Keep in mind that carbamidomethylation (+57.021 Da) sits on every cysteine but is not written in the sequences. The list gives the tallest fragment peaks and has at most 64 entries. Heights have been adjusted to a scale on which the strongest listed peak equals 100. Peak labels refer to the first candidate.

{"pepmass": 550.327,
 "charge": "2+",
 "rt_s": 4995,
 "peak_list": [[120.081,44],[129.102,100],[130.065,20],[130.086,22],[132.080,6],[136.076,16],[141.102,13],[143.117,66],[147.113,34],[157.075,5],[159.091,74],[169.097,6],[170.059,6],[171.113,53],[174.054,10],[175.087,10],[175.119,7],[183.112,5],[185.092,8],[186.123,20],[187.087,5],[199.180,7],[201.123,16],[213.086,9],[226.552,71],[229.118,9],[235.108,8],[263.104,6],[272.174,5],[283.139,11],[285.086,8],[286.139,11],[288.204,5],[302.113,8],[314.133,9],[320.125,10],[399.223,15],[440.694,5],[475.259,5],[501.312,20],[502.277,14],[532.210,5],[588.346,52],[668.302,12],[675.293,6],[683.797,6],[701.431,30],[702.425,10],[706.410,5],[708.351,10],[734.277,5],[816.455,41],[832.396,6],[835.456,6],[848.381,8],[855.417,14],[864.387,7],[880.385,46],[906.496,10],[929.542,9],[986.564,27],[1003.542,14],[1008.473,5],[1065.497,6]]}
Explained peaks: 288.204 (y2), 501.312 (y5), 588.346 (y6), 701.431 (y7), 816.455 (y8), 929.542 (y9), 986.564 (y10), 171.113 (b2), 399.223 (b4), 143.117 (a2), 286.139 (int. GLD)
Candidates:
  LGLDLSGGVRL | confident, 99%
Formula: C48H86N14O15 | Calculated mass: 1098.6397 Da | Backbone bonds with an ion: 7 of 10 | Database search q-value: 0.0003 | From protein: Protein translocase subunit SecD (secD, H9UE72) | Residues: 42-52 | Species: Fervidobacterium pennivorans | Neutral mass: 1098.639 Da | Residues the ladder does not order: G7-V9, R10-L11

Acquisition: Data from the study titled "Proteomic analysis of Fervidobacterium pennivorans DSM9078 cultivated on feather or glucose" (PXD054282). Organism of origin: Fervidobacterium pennivorans DSM 9078. Sample conditions: strain: DSM 9078; genome: CP003260. Proteins were cut into peptides with trypsin. Run on Orbitrap Exploris 480.